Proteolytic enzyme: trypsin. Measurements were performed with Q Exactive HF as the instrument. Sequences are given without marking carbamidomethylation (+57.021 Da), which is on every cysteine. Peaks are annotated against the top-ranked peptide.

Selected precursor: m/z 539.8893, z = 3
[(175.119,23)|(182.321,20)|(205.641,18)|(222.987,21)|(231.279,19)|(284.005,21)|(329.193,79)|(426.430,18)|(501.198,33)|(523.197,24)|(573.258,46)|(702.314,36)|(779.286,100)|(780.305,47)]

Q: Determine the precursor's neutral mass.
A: It is 1616.646 Da, since (m/z − 1.00728) × 3 gives that value.

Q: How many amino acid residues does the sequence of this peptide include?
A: The peptide is 13 residues long.

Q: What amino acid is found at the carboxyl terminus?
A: The residue is arginine (R).

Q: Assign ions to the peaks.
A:
ion	m/z
y1 +R	175.119
y3 +GP	329.193
y5 +ED	573.258
y6 +E	702.314
b4	501.198
b6 +YD	779.286
b8^2 +HE	523.197

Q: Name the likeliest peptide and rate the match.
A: NRDDYDHEEDGPR (confident)

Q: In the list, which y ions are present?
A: y1, y3, y5 and y6.

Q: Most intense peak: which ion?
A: m/z 779.286: b6, the first 6 residues (NRDDYD), charge 1+.